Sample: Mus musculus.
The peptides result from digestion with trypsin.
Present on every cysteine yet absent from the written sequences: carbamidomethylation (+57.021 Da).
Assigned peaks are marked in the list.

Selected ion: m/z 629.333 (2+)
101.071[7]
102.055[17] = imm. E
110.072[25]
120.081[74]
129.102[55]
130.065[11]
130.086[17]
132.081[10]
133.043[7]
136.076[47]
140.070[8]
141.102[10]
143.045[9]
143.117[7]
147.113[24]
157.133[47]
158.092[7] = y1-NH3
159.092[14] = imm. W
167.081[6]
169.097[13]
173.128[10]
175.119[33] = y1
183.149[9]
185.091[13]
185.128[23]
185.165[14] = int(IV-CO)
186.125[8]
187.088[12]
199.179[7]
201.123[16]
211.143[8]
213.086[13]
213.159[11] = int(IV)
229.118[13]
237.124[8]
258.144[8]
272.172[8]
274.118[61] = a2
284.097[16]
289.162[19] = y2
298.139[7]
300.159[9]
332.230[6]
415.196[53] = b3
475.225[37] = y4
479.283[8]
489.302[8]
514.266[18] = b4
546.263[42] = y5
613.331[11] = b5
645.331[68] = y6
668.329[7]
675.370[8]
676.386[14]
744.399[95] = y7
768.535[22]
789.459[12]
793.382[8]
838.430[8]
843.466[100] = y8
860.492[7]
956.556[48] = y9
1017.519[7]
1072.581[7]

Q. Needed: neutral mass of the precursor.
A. Evaluating 2 × (m/z − 1.00728) gives 1256.651 Da.

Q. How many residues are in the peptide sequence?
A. 11 amino acid residues.

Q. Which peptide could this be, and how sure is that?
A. DWIVVVAGENR (0.99)